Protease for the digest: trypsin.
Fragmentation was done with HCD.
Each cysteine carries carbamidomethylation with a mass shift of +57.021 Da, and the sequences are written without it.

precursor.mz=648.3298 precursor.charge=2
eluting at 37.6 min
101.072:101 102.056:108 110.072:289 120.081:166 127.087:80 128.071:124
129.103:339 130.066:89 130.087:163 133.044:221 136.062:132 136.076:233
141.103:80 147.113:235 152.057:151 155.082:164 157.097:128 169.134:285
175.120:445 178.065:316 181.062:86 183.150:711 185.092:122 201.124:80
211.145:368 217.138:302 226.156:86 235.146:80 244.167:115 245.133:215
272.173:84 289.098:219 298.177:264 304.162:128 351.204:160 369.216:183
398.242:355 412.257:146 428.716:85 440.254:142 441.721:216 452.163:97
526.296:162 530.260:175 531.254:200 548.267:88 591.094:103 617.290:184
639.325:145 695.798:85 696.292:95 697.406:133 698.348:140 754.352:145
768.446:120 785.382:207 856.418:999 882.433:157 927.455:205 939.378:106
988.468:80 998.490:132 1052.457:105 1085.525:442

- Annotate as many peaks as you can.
  175.12	y1 +R
531.25	y5
856.42	y8 +PVE
428.72	y8^2
927.46	y9 +A
998.49	y10 +A
1085.53	y11 +S
211.15	b2 +PL
298.18	b3 +S
369.22	b4 +A
440.25	b5 +A
351.20	b4-18
183.15	a2
412.26	a5
639.33	p-18^2
102.06	imm(E)

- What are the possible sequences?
  PLSAAPVEGSPDR - very likely, 90%

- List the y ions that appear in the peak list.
  y1, y5, y8, y9, y10 and y11.

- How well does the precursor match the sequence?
  The error is -5.2 ppm relative to the theoretical m/z of 648.3331.